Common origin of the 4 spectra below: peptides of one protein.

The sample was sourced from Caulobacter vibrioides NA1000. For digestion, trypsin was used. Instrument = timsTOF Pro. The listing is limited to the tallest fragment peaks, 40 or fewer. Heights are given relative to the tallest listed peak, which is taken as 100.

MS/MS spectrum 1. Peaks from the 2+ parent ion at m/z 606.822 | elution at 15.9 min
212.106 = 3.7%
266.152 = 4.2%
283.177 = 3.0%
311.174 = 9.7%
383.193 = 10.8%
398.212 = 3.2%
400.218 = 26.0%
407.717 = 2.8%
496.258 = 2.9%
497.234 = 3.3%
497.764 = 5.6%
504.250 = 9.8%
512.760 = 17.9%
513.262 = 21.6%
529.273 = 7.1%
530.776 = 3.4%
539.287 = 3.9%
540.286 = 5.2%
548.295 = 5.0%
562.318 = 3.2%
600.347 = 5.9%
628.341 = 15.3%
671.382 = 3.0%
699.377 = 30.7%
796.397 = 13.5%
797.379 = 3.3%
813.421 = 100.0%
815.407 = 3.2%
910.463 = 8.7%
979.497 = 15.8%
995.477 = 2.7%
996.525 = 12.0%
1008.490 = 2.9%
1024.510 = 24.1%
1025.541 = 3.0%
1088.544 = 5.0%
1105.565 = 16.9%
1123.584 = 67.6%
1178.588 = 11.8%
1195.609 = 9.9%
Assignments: 383.193 is y_4-NH3; 398.212 is b_8-H2O^2; 400.218 is y_4; 497.234 is y_5-NH3; 504.250 is b_10-NH3^2; 512.760 is b_10^2; 513.262 is b_10^2 iso1; 529.273 is b_5; 600.347 is a_6; 628.341 is b_6; 671.382 is a_7; 699.377 is b_7; 796.397 is b_8-NH3; 813.421 is b_8; 910.463 is b_9; 996.525 is a_10; 1024.510 is b_10; 1105.565 is b_11-H2O; 1123.584 is b_11
Peptide call: TRSPSVANPNVA [99%]

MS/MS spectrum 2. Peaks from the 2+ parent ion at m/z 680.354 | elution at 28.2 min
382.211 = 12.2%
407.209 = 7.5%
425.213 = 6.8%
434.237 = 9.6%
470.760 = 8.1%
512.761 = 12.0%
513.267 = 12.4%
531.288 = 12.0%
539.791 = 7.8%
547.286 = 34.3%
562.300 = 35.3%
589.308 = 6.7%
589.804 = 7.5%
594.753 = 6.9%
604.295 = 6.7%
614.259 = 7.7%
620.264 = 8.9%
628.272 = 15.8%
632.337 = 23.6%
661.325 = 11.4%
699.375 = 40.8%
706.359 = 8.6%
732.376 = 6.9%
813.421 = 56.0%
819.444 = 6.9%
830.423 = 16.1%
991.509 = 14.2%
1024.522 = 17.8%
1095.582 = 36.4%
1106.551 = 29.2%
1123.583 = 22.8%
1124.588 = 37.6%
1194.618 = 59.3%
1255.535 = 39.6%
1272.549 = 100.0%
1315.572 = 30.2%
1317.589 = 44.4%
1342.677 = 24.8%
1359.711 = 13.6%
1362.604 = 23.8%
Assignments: 382.211 is VANP internal; 407.209 is b_8^2; 425.213 is b_4-NH3; 512.761 is b_10^2; 513.267 is b_10^2 iso1; 547.286 is y_5; 562.300 is b_11^2; 589.308 is b_12-NH3^2; 661.325 is y_6; 699.375 is b_7; 732.376 is y_7; 813.421 is b_8; 1024.522 is b_10; 1095.582 is a_11; 1106.551 is b_11-NH3; 1123.583 is b_11; 1194.618 is b_12
Peptide call: TRSPSVANPNVAF [99%]

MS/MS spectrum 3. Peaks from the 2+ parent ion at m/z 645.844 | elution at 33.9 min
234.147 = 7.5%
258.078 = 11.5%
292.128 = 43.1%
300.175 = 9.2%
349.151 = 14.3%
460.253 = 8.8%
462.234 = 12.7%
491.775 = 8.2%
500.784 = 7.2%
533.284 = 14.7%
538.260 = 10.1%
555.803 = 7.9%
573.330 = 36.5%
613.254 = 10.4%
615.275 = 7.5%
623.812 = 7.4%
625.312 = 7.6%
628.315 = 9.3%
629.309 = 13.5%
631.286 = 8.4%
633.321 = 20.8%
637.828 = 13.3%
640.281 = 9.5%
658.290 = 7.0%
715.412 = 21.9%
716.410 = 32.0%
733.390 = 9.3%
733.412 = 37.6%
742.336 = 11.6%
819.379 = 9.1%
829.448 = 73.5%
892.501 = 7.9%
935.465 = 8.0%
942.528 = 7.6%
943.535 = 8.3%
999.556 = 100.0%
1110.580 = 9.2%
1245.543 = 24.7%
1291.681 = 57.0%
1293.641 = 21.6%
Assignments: 292.128 is b_2; 349.151 is b_3; 460.253 is y_4; 462.234 is b_4; 491.775 is y_10-NH3^2; 555.803 is y_11-NH3^2; 573.330 is y_5; 629.309 is b_6-H2O; 715.412 is y_7; 829.448 is y_8; 942.528 is y_9; 943.535 is y_9 iso1; 999.556 is y_10; 1110.580 is y_11-NH3
Peptide call: YQGLNAALLDGR [99%]

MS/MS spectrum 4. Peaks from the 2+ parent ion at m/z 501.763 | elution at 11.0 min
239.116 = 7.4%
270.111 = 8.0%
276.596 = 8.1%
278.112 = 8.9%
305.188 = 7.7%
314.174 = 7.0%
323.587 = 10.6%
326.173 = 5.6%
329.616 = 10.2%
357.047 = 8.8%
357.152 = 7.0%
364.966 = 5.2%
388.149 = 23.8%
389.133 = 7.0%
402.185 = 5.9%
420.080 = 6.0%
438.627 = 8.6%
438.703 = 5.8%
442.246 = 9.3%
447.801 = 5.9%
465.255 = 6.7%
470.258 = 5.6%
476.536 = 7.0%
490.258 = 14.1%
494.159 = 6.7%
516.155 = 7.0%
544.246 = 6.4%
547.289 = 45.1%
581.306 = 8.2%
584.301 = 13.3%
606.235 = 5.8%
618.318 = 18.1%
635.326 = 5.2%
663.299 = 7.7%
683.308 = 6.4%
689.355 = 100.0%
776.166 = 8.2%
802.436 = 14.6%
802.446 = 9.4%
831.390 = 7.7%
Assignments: 305.188 is y_3; 314.174 is b_3; 490.258 is y_5; 547.289 is y_6; 584.301 is b_7; 618.318 is y_7; 689.355 is y_8; 802.446 is y_9
Peptide call: AELAAGANTGK [99%]

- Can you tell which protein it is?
  Vitamin B12 receptor (CCNA_01826, A0A0H3C7I0).

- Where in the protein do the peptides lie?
  YQGLNAALLDGR (279-290), TRSPSVANPNVA (354-365), TRSPSVANPNVAF (354-366), AELAAGANTGK (543-553).

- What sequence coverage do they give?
  They account for 36 of the protein's 650 residues (6%).